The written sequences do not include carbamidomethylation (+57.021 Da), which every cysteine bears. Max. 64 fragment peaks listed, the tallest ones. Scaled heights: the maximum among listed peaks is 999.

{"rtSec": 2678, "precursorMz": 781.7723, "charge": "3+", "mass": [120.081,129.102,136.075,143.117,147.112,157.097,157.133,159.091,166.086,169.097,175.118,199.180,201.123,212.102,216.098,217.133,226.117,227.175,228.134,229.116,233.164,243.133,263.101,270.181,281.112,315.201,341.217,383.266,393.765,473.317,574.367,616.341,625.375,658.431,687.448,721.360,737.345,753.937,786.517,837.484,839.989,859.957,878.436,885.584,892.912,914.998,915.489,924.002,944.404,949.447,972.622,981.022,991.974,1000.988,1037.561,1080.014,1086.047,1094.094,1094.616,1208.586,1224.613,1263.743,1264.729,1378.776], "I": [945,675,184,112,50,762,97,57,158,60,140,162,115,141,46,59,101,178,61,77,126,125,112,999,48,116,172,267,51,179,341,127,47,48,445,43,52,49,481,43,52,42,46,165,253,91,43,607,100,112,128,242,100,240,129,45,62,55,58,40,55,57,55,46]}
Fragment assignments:
270.181  b2
120.081  immonium F
157.097  b1
129.102  a1
924.002  y17^2
786.517  y7
687.448  y6
574.367  y5
383.266  b3
981.022  y18^2
473.317  y4
227.175  LL internal
341.217  LLN internal
885.584  y8
199.180  LL-CO internal
212.102  NP internal
1037.561  y19^2
972.622  y9
226.117  PQ internal
914.998  y17-H2O^2
228.134  LN internal
1263.743  y12
1094.094  y20^2
1224.613  b11
393.765  y7^2
147.112  y1
753.937  y14^2
1378.776  y13
915.489  y17-NH3^2
721.360  b13-NH3^2
Possible peptides:
1. [+43.0058]-ILLNPQDKDGSFSVVITGLRK [0.99]
PTMs: carbamylation on the N-terminus
Theoretical neutral mass: 2342.2958 Da
Precursor mass error: -0.3 ppm
Matched intensity: 71%
Bond coverage: 15 of 20
From protein: Polymeric immunoglobulin receptor (PIGR, P01833)
Position in protein: 297-317
Taxon: Homo sapiens
Observed mass: 2342.295 Da

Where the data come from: Sampled organism(s): Homo sapiens. Sample conditions: material: urine; clinical group: healthy; extract: protein fraction (ultrafiltration retentate, digested); fraction: fraction 6; method: LC-MS/MS, Q Exactive. Fragmentation = HCD.